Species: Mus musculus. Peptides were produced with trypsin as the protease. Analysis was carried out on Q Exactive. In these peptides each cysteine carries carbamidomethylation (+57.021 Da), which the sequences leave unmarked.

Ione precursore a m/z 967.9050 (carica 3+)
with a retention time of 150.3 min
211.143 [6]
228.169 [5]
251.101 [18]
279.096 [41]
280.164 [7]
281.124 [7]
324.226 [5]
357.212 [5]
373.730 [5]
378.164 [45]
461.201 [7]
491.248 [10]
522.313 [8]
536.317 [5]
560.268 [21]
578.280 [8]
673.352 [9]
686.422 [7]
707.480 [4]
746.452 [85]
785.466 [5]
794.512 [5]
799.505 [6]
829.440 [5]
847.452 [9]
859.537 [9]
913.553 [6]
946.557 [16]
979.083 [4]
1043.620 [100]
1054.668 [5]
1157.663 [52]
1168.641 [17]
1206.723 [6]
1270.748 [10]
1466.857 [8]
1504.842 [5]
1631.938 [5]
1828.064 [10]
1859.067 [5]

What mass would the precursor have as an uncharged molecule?
The m/z less the proton mass (1.00728), all multiplied by 3, is 2900.693 Da.

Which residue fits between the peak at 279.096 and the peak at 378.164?
Gap 99.068: valine (V), residue mass 99.068.

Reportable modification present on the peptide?
None.

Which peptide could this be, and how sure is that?
DYVISLGVVKPLLSFINPSIPITFLR
Confidence in the match: near certain, 99%

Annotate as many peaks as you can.
211.143: internal-PL | 228.169: internal-VK | 251.101: a2 | 279.096: b2 | 324.226: internal-PLL | 357.212: internal-SLGV | 373.730: y6^2 | 378.164: b3 | 491.248: b4 | 522.313: y9^2 | 536.317: y4 | 560.268: b5-18 | 578.280: b5 | 673.352: b6-18 | 746.452: y6 | 829.440: b8-18 | 847.452: b8 | 859.537: y7 | 1043.620: y9 | 1157.663: y10 | 1270.748: y11 | 1466.857: b14-18 | 1504.842: y13 | 1631.938: b15 | 1828.064: y16 | 1859.067: b17

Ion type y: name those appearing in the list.
y4, y6, y7, y9, y10, y11, y13 and y16.

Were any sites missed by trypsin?
No site was missed.

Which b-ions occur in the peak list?
b2, b3, b4, b5, b8, b15 and b17.

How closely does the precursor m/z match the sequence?
We calculate m/z 967.8999, so the error is +5.2 ppm.